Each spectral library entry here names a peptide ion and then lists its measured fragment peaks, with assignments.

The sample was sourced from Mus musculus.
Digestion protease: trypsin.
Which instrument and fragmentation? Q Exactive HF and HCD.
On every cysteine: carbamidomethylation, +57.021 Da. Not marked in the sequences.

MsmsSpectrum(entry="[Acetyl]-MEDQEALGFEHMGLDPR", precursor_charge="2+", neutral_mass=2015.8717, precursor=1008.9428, mz_array=np.array([272.171, 175.119, 129.102, 120.081, 675.227, 136.075, 212.102, 262.150, 1158.529, 373.134, 174.058, 244.092, 999.481, 110.071, 283.143, 1746.691, 887.366, 1000.464, 554.236, 303.177, 102.055, 355.124, 303.100, 101.071, 258.108, 200.139, 546.184, 1745.701, 746.259, 170.092, 146.063, 825.408, 954.444, 240.097, 245.076, 1071.483, 418.127, 293.112, 255.144, 228.134, 167.081, 216.097, 147.112, 104.053, 1024.491, 158.092, 1271.609, 726.264, 244.165, 440.180, 227.066, 215.138, 173.128, 2017.159, 241.082, 129.066, 412.219, 356.107, 1311.552, 199.179, 198.087, 1329.549, 839.341, 657.216]), intensity_array=np.array([100, 16, 13, 11, 9, 7, 6, 6, 5, 5, 5, 4, 4, 4, 4, 4, 4, 4, 3, 3, 3, 3, 3, 3, 3, 3, 3, 3, 3, 3, 3, 3, 3, 3, 3, 3, 3, 3, 3, 2, 2, 2, 2, 2, 2, 2, 2, 2, 2, 2, 2, 2, 2, 2, 2, 2, 2, 2, 2, 1, 1, 1, 1, 1]), ann=["y(2)", "y(1)", "", "imm F", "b(5)", "", "", "", "y(10)", "internal-EDQ", "b(1)", "internal-DQ", "", "imm H", "", "b(15) M+1", "", "", "", "", "imm E", "internal-EDQ-H2O", "b(2)", "imm Q", "internal-QE", "", "b(4)", "b(15)", "b(6)", "", "a(1)", "y(7)", "y(8)", "internal-QE-H2O", "internal-ED", "", "b(3)", "", "y(2)-NH3", "", "", "internal-DQ-CO", "", "imm M", "", "y(1)-NH3", "y(11)", "", "", "", "internal-ED-H2O", "", "", "", "", "", "", "", "", "", "", "b(11)", "", "b(5)-H2O"])
Probability correct: 99%

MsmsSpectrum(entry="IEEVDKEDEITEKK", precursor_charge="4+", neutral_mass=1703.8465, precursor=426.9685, mz_array=np.array([129.102, 136.075, 244.165, 505.297, 147.113, 102.055, 215.139, 175.119, 130.086, 373.218, 275.207, 491.220, 455.297, 226.118, 240.133, 226.155, 229.130, 231.097, 193.097, 243.134, 110.071, 197.128, 384.260, 376.193, 748.359, 315.201, 474.265, 827.341, 101.071, 195.076, 187.107, 618.379, 183.113, 115.086, 169.096, 155.117, 619.314, 603.308, 213.086, 201.123, 167.081, 241.081, 141.101, 129.065, 244.129, 386.238, 991.487, 373.170, 404.249, 143.118, 538.330, 120.081, 215.102, 259.091, 336.117, 799.426, 698.293, 199.107, 716.306, 557.300, 214.033, 130.049, 186.123, 560.298]), intensity_array=np.array([100, 37, 35, 32, 25, 25, 18, 17, 17, 16, 15, 15, 13, 12, 11, 11, 10, 10, 9, 9, 9, 9, 9, 9, 9, 8, 8, 8, 8, 7, 7, 7, 7, 7, 6, 6, 6, 6, 6, 6, 6, 6, 5, 5, 5, 5, 5, 5, 5, 5, 5, 5, 5, 5, 4, 4, 4, 4, 4, 4, 4, 4, 4, 4]), ann=["y(1)-H2O", "", "", "y(4)", "y(1)", "imm E", "a(2)", "", "y(1)-NH3", "", "y(2)", "", "", "", "", "", "", "", "", "b(2)", "", "", "", "", "", "", "", "", "", "", "", "y(5)", "", "", "", "", "", "", "", "", "", "", "", "", "", "y(3)-H2O", "y(8)", "internal-DKE", "y(3)", "", "", "", "", "", "", "", "", "", "", "", "", "", "", "y(9) 2+"])
Probability correct: 99%